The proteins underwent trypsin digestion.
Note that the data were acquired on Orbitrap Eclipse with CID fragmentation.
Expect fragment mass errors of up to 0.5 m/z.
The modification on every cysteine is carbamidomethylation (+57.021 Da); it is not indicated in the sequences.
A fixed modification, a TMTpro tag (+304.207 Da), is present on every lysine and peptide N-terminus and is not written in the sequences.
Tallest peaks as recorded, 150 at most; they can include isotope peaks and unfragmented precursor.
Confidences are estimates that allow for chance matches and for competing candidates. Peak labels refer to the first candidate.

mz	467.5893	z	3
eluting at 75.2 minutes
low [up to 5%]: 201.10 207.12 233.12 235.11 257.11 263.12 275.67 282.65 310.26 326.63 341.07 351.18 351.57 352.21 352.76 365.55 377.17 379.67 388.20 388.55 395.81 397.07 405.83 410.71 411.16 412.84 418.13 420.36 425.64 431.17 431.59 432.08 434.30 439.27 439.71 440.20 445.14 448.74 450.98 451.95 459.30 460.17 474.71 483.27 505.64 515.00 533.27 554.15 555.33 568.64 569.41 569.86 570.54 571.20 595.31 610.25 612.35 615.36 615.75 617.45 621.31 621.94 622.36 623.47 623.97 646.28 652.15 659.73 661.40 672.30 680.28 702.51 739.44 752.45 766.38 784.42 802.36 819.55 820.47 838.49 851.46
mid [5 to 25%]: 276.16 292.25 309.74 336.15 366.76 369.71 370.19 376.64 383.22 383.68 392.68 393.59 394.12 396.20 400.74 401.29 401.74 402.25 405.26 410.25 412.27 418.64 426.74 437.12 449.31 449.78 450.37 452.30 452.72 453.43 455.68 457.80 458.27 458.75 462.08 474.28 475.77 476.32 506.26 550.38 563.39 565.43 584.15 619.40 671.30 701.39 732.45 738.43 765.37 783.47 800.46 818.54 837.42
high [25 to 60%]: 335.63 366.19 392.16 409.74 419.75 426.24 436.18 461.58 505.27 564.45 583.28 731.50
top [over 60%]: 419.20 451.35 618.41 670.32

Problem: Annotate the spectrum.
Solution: y2 (276.16), y3 (436.18), y4 (583.28), y4^2 (292.25), y5 (670.32), y5^2 (335.63), y6 (783.47), y6^2 (392.16), b1 (434.30), b2 (505.27), b3 (618.41), b4 (731.50), b4^2 (366.19), b5 (818.54), b5^2 (409.74), y3-NH3 (419.20), y6-H2O (765.37), b5-H2O (800.46), b5-H2O^2 (400.74), p-H2O^3 (461.58), y3 iso1 (437.12), y4 iso1 (584.15), b3 iso1 (619.40), y5 iso1 (671.30), b4 iso1 (732.45), y6 iso1 (784.42), b5 iso1 (819.55)

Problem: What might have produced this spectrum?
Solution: EALLSFCTR
Estimated confidence: 0.99